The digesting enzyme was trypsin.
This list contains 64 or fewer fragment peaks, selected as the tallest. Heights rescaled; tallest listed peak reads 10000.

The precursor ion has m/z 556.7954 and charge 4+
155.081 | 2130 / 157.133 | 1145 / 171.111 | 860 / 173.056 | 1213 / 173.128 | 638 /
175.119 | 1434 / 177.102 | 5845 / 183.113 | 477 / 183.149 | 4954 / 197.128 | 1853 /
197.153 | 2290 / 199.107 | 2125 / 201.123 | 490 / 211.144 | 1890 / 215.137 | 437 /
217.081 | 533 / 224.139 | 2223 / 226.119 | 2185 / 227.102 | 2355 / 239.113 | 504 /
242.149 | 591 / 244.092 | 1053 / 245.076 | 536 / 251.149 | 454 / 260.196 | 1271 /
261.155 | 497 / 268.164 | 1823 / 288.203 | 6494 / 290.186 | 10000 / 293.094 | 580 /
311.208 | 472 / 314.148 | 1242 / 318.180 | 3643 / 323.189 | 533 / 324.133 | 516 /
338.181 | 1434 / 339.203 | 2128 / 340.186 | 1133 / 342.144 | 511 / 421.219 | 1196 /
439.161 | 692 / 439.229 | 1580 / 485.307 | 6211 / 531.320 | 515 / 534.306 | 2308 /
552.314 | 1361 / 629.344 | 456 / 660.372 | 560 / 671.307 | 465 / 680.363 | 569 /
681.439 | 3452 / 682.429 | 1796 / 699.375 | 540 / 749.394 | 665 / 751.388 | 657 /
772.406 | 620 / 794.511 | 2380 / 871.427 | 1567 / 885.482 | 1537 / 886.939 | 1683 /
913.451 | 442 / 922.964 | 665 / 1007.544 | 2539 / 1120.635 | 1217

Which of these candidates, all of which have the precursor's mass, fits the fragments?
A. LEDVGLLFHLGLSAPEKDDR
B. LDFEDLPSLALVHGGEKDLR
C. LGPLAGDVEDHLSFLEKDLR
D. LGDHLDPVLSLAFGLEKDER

Answer: C

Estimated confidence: very high, 99%
Fragment assignments: 171.11 [b2]; 175.12 [y1]; 268.16 [b3]; 288.20 [y2]; 531.32 [y4]; 552.31 [y9-17^2+]; 629.34 [y10^2+]; 660.37 [y5]; 751.39 [y12^2+]; 886.94 [y15^2+]; 913.45 [y16-18^2+]; 1007.54 [y8]; 1120.64 [y9]